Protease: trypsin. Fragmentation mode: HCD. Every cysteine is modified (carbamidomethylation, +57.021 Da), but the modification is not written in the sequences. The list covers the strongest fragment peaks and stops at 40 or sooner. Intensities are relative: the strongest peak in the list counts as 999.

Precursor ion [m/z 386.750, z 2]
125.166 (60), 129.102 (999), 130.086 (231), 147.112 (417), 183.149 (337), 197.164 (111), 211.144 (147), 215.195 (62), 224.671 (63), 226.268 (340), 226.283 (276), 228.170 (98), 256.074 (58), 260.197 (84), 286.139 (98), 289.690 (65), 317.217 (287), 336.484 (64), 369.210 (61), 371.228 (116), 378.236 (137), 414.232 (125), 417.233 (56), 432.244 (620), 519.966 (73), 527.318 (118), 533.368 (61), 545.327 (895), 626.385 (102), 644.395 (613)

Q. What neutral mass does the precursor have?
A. Subtract 1.00728 from the m/z and multiply the result by 2: 771.485 Da.

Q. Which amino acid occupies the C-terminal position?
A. K (lysine).

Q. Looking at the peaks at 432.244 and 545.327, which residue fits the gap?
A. With a residue mass of 113.084, leucine or isoleucine (L/I) matches the gap of 113.083.

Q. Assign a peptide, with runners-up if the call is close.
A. KVLN[Deamidated]GLK, probability 0.99

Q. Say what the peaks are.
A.
147.11,y1+
260.20,y2+
317.22,y3+
432.24,y4+
545.33,y5+
644.40,y6+
228.17,b2+
626.39,b6+
129.10,y1-H2O+
130.09,y1-NH3+
414.23,y4-H2O+
211.14,b2-NH3+
378.24,precursor-NH3++
286.14,internal LN[Deamidated]G

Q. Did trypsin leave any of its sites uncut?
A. The chain stayed uncut after K1, which makes 1.